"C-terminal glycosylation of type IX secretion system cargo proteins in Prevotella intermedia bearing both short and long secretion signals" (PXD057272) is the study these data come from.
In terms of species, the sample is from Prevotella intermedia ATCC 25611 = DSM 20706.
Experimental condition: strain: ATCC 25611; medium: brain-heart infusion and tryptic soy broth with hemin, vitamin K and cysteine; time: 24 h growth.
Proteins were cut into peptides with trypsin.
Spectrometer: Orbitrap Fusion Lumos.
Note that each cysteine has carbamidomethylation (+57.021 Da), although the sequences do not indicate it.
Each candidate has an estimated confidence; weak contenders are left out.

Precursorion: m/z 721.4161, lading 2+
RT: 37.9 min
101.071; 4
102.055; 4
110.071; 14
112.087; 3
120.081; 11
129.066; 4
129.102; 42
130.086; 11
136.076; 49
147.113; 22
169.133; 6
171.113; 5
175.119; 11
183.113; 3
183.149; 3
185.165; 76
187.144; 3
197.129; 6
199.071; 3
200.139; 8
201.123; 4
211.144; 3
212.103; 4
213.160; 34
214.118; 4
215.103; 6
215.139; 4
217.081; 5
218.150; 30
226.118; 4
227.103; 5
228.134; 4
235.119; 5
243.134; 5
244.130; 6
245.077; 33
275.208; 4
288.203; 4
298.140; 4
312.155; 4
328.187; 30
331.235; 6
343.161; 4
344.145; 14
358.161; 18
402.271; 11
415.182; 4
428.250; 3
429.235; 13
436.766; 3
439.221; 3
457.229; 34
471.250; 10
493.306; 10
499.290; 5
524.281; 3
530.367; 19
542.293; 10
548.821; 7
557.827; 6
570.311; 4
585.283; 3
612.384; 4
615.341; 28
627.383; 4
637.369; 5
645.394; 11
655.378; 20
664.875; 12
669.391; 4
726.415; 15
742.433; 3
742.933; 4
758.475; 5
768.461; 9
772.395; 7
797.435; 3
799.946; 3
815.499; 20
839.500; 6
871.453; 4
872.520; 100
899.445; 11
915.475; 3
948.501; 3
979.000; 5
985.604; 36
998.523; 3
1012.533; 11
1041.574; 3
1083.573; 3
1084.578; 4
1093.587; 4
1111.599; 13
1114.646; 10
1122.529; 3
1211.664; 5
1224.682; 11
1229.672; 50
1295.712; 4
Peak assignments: immonium E (102.055); y1-H2O (129.102); y1-NH3 (130.086); y1 (147.113); int LG (171.113); a2 (185.165); y2-H2O (200.139); y2-NH3 (201.123); b2 (213.160); int VD (215.103); int EL-CO (215.139); int DE-CO (217.081); y2 (218.150); int LGG (228.134); int EL (243.134); int DK (244.130); int DE (245.077); b3 (328.187); y3 (331.235); int GGLD (343.161); int VDE (344.145); int DEL (358.161); y4 (402.271); int DELG (415.182); y9-NH3 2+ (428.250); a4 (429.235); y9 2+ (436.766); b4-H2O (439.221); b4 (457.229); y10 2+ (493.306); y5 (530.367); y11-H2O 2+ (548.821); y11 2+ (557.827); b5 (570.311); y12 2+ (615.341); y6-H2O (627.383); y6 (645.394); y13 2+ (664.875); y7 (758.475); b8 (797.435); y8 (815.499); y9 (872.520); y10 (985.604); b11-H2O (1093.587); b11 (1111.599); y11 (1114.646); y12-H2O (1211.664); b12 (1224.682); y12 (1229.672); b13 (1295.712)
Ranking:
- LVDELGGLDKAIAK, probability 99%
Matched intensity: 71%
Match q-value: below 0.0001
Measured neutral mass: 1440.818 Da